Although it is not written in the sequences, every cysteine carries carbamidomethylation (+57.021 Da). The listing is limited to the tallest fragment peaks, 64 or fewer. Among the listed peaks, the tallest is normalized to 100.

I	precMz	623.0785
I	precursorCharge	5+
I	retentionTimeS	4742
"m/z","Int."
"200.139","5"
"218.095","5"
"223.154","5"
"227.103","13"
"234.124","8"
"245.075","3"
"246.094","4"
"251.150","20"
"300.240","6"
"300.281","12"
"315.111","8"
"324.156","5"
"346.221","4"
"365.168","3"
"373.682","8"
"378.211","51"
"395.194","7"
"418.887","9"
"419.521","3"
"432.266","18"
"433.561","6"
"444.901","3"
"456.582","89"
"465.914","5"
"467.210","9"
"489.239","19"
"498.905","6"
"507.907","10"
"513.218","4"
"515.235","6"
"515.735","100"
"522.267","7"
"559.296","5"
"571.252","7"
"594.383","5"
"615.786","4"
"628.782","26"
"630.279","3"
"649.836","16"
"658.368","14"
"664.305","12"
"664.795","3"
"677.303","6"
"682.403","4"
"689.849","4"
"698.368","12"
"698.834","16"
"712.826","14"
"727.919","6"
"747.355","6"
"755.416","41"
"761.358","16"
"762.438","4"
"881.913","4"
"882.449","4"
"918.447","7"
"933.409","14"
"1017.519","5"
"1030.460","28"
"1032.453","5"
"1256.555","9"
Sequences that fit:
1. LHNGNAS(ph)PPR(+6)VPS(ph)PPPAPEPPWHCGDR(+6) | 90%
Modified residues: phosphorylation on S7, a heavy SILAC label on R10, phosphorylation on S13 and a heavy SILAC label on R27
Molecular formula: C117[13C]12H193N41O43P2S
Calculated mass: 3110.3774 Da
Protein match: Protein KHNYN (KHNYN, O15037)
Organism: Homo sapiens
Peak labels: 515.735 y(8)++ | 1030.460 y(8)+ | 628.782 y(10)++ | 251.150 b(2)+ | 761.358 y(13)++ | 712.826 y(12)++ | 933.409 y(7)+ | 664.305 y(11)++ | 507.907 y(13)+++ | 1256.555 y(10)+ | 467.210 y(7)++ | 571.252 y(9)-H2O++ | 395.194 PAPE internal | 223.154 a(2)+ | 324.156 PEP internal | 1032.453 b(19)-H2O++ | 513.218 y(4)+ | 419.521 y(10)+++

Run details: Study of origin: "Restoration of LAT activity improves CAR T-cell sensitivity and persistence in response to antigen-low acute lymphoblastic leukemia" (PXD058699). Organism(s): Homo sapiens. Experimental condition: strain: Jurkat (CD22BBz CAR clone) co-incubated with NALM6; material: cells; time: 15 min co-incubation; extract: phosphopeptides (TiO2 and Fe-NTA enrichment); fraction: high pH fraction 5. Protein digestion was performed with trypsin. Note that the data were acquired on Q Exactive HF-X with HCD fragmentation.